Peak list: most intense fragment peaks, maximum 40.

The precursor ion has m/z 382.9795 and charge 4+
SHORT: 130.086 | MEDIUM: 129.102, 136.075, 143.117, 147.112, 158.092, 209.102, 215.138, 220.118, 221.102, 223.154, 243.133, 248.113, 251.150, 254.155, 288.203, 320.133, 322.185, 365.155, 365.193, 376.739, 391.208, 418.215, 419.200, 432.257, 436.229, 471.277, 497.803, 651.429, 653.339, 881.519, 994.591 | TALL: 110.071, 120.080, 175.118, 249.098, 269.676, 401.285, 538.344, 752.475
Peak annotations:
  175.118 y1
  288.203 y2
  401.285 y3
  538.344 y4
  269.676 y4^2
  651.429 y5
  752.475 y6
  376.739 y6^2
  881.519 y7
  497.803 y8^2
  365.193 b3
  436.229 b4
  158.092 y1-17
  432.257 y7-18^2
  418.215 b4-18
  419.200 b4-17
  209.102 internal HA
  215.138 internal TL
  223.154 internal LH-28
  243.133 internal LE
  251.150 internal LH
  110.071 imm. H
Call: VQHAVLETLHLIR, 99%
Modified residues: none
Monoisotopic mass: 1527.8885 Da
Precursor error: +0.2 ppm
Intensity explained: 65%
Bonds covered: 10 of 12
From protein: RSPRY1 (MEDL_32315, A0A8S3SE68)
Residues: 48-60
Taxon: Mytilus edulis
Precursor neutral mass: 1527.889 Da
Residues the ladder does not order: V1-H3

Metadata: Species: Mytilus edulis. The proteins had been digested by trypsin. Instrument used: Q Exactive.